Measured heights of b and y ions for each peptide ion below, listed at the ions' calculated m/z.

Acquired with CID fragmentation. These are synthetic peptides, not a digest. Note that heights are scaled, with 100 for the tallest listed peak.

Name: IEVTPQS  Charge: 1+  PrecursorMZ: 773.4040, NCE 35
(331.161 : 100) y3
(432.209 : 14) y4
(443.250 : 5) b4
(531.277 : 8) y5
(540.303 : 1) b5
(660.320 : 1) y6
(668.361 : 16) b6

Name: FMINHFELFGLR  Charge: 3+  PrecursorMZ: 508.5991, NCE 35
(175.119 : 1) y1
(246.650 : 2) y4^2
(279.116 : 13) b2
(303.192 : 3) y5^2
(345.224 : 19) y3
(367.713 : 1) y6^2
(392.200 : 3) b3
(395.689 : 7) b6^2
(441.248 : 6) y7^2
(460.210 : 10) b7^2
(492.293 : 26) y4
(516.752 : 3) b8^2
(566.799 : 22) y9^2
(590.286 : 3) b9^2
(605.377 : 13) y5
(618.797 : 2) b10^2
(623.341 : 100) y10^2
(643.302 : 5) b5
(675.339 : 1) b11^2
(688.861 : 16) y11^2
(734.420 : 7) y6
(790.370 : 4) b6
(881.488 : 3) y7
(919.413 : 4) b7
(1032.497 : 3) b8

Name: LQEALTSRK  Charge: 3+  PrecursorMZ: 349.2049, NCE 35
(147.113 : 1) y1
(242.150 : 19) b2
(246.150 : 5) y4^2
(303.214 : 2) y2
(338.211 : 10) y6^2
(371.193 : 1) b3
(390.246 : 5) y3
(402.732 : 100) y7^2
(442.230 : 4) b4
(450.251 : 3) b8^2
(466.762 : 48) y8^2
(491.294 : 7) y4
(555.314 : 2) b5
(604.378 : 1) y5

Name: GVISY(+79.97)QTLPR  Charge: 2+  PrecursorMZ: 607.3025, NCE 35
(175.119 : 2) y1
(270.181 : 9) b3
(272.172 : 86) y2
(357.213 : 5) b4
(385.256 : 21) y3
(472.716 : 5) y7^2
(486.303 : 7) y4
(529.258 : 81) y8^2
(578.792 : 1) y9^2
(600.243 : 1) b5
(614.362 : 10) y5
(728.302 : 5) b6
(829.349 : 15) b7
(857.392 : 15) y6
(942.433 : 100) b8
(944.424 : 55) y7
(1039.486 : 4) b9
(1057.508 : 3) y8